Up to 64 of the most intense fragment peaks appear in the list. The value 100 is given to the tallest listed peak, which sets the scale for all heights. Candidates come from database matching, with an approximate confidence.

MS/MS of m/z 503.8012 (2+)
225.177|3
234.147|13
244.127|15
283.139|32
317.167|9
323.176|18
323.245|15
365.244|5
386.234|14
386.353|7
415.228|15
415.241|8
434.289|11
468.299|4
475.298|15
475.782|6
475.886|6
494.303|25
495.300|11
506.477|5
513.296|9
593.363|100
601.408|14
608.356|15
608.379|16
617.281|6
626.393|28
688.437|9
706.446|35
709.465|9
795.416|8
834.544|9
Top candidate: GDKIVLFSK
Probability: 0.99
Elemental formula: C47H79N11O13 | Theoretical neutral mass: 1005.5859 Da | Intensity explained: 61% | Cleavages seen: 7 of 8 | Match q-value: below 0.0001 | Measured neutral mass: 1005.588 Da | Order not fixed by the main ion series: S8-K9
Fragment annotation: y(2) = 234.147 | y(4) = 494.303 | y(5) = 593.363 | y(6) = 706.446 | y(7) = 834.544 | y(8)^2 = 475.298 | b(5) = 513.296 | b(6) = 626.393 | y(6)-H2O = 688.437 | b(3)-H2O = 283.139 | b(5)-H2O = 495.300 | b(6)-H2O = 608.379

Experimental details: The sample was taken from Flavobacterium johnsoniae. The digestion used trypsin. Mass spectrometer used: timsTOF Pro.